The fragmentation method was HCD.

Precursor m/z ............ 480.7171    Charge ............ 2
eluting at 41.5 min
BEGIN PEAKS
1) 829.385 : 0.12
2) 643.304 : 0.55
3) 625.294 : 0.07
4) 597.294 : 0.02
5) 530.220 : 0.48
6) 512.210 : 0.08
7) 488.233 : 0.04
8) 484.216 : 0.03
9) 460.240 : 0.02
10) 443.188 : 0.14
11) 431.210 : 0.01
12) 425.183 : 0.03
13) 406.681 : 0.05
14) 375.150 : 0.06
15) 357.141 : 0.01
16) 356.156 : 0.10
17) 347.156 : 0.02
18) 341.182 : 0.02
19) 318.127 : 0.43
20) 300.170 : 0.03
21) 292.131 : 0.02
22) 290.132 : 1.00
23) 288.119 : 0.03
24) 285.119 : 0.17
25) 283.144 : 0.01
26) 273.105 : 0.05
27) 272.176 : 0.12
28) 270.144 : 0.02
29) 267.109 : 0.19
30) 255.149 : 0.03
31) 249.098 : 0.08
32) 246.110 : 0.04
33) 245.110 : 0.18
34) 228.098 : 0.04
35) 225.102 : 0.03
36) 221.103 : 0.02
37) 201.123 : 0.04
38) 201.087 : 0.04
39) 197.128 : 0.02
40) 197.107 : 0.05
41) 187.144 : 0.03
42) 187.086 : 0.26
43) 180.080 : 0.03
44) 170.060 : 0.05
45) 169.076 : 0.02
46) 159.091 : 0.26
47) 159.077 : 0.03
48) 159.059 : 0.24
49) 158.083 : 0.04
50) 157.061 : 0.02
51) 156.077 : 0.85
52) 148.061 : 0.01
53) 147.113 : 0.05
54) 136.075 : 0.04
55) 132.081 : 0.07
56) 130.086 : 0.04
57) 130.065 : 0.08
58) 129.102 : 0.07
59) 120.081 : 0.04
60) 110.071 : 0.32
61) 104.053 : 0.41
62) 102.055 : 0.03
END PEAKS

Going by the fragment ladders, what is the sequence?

Given a precursor m/z of 480.7171 and a charge of 2+, the neutral mass equals 959.420 Da.

y ladder as read from the C-terminus, with water plus a proton (19.018) as the base:
y1 156.077: +137.059 = H
y2 285.119: +129.042 = E
y3 356.156: +71.037 = A
y4 443.188: +87.032 = S
y5 530.220: +87.032 = S
y6 643.304: +113.084 = L/I
y7 829.385: +186.081 = W
Difference between MH+ and the last y ion: 131.04 = M

b series, N-terminal end first, starting from the mass of a proton (1.007):
b2 318.127: +317.120 = a gap that could be M + W
b3 431.210: +113.083 = L/I

MWISSAEH, calculated mass 959.417 Da, is the peptide that was matched. The mass differences alone cannot distinguish L from I.

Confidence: 99%
What each peak is: 290.132 (a2); 156.077 (y1); 643.304 (y6); 530.220 (y5); 318.127 (b2); 104.053 (immonium M); 110.071 (immonium H); 159.091 (immonium W); 267.109 (y2-H2O); 285.119 (y2); 443.188 (y4); 829.385 (y7); 272.176 (int WI-CO); 356.156 (y3); 512.210 (y5-H2O); 625.294 (y6-H2O); 375.150 (int SSAE); 228.098 (int SSA-H2O); 201.123 (int IS); 246.110 (int SSA); 201.087 (int AE); 159.077 (int SA); 102.055 (immonium E); 288.119 (int SAE); 300.170 (int WI); 431.210 (b3)